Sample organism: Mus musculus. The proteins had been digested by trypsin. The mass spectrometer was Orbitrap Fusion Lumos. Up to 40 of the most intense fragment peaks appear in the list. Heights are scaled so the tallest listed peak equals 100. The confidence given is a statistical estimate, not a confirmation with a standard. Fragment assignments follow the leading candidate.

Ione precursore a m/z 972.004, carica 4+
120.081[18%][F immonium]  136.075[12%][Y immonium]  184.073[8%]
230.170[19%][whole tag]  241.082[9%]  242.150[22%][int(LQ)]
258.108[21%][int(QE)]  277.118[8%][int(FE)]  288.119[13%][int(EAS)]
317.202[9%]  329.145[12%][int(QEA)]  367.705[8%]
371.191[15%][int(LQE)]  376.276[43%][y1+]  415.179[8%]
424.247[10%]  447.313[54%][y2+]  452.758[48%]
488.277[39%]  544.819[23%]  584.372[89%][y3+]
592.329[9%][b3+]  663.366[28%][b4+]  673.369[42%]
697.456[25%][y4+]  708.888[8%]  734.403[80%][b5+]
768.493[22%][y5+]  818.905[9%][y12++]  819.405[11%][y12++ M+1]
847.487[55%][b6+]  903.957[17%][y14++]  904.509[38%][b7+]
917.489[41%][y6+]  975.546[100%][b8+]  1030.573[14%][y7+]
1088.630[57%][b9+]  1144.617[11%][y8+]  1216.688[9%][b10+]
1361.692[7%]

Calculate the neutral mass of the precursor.
With 1.00728 as the proton mass, (m/z − 1.00728) × 4 = 3883.987 Da.

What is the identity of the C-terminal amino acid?
Residue: lysine (K).

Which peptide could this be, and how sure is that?
(+229.16)-FQSAAIGALQEASEAYLVGLFEDTNLC(+45.99)AIHAK(+229.16)
ID confidence: 99%